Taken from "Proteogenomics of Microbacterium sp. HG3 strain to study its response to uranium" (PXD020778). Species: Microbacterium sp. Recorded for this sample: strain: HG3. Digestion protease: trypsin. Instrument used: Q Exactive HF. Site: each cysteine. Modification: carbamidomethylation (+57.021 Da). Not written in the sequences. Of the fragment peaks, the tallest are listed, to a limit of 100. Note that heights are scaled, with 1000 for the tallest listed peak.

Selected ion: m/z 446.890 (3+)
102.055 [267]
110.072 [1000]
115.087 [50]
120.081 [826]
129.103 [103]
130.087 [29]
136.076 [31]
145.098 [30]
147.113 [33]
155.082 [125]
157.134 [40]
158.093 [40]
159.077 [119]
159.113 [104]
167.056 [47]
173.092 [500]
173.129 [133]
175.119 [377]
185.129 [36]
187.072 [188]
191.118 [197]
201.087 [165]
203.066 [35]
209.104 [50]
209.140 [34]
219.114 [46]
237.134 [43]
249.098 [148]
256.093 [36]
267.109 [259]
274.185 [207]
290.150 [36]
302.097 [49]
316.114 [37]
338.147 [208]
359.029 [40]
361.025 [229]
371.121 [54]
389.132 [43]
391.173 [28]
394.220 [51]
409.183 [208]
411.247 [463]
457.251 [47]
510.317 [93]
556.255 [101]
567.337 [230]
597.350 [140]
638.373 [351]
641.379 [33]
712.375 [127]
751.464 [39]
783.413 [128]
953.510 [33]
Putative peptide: (ac)-SHAAFADSVHVR
Chance of being right: 0.99
Close rivals: none found
Modified residues: acetylation on the N-terminus | Molecular formula: C58H87N19O18 | Monoisotopic mass: 1337.6476 Da | Intensity explained: 67% | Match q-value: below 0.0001 | Order not fixed by the main ion series: S1-H2
Identified fragments:
102.055,a1
110.072,Imm-H
120.081,Imm-F
158.093,y1-NH3
159.077,int AD-CO
175.119,y1
187.072,int AD
191.118,int AF-CO
203.066,int DS
209.104,int HA
209.140,int VH-CO
219.114,int AF
237.134,int VH
249.098,b2-H2O
267.109,b2
274.185,y2
290.150,int AAF
338.147,b3
391.173,b4-H2O
394.220,y3-NH3
409.183,b4
411.247,y3
510.317,y4
556.255,b5
597.350,y5
712.375,y6
783.413,y7